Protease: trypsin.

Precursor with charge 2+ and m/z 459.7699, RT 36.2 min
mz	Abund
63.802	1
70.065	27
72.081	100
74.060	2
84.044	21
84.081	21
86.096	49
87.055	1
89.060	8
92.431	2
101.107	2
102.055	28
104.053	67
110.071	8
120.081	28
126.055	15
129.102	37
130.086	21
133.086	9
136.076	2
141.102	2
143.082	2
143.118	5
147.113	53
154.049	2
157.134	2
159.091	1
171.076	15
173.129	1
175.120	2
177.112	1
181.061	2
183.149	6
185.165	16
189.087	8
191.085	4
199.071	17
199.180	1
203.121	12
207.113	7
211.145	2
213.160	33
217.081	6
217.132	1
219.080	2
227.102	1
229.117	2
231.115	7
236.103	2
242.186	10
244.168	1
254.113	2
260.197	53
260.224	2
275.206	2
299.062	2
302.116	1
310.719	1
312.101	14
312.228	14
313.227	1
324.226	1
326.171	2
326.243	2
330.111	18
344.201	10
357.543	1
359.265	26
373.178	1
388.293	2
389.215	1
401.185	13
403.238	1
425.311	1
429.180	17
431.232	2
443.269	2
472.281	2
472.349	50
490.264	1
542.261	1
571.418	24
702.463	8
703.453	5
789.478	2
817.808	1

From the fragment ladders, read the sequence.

Precursor at m/z 459.7699 and 2+, hence neutral mass 917.525 Da.

y ions, from the C-terminus, starting at water plus a proton (19.018):
y1 147.113: +128.095 = K
y2 260.197: +113.084 = L/I
y3 359.265: +99.068 = V
y4 472.349: +113.084 = L/I
y5 571.418: +99.069 = V
y6 702.463: +131.045 = M
MH+ minus the last y ion: 216.07 = a gap (could be D + T, or E + S, in either order)

From these steps alone: <216.07>MVLVLK. Read L as L or I.

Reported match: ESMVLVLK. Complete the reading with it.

216.07 Da is ES, whose residues add up to 216.075.
Calculated mass 917.526 Da; observed 917.525 Da.

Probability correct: 0.99
Peak assignments: 72.08 [imm. V] | 84.04 [imm. E-H2O] | 84.08 [imm. K-NH3] | 86.10 [imm. L/I] | 101.11 [imm. K] | 102.06 [a(1)] | 104.05 [imm. M] | 129.10 [y(1)-H2O] | 130.09 [y(1)-NH3] | 147.11 [y(1)] | 185.17 [int VL-CO] | 189.09 [a(2)] | 191.09 [int SM-CO] | 199.07 [b(2)-H2O] | 203.12 [int MV-CO] | 213.16 [int VL] | 217.08 [b(2)] | 219.08 [int SM] | 231.12 [int MV] | 242.19 [y(2)-H2O] | 260.20 [y(2)] | 312.23 [int VLV] | 326.24 [int LVL] | 330.11 [b(3)-H2O] | 344.20 [int MVL] | 359.27 [y(3)] | 425.31 [int VLVL] | 429.18 [b(4)-H2O] | 431.23 [int SMVL] | 443.27 [int MVLV] | 472.35 [y(4)] | 542.26 [b(5)-H2O] | 571.42 [y(5)] | 702.46 [y(6)]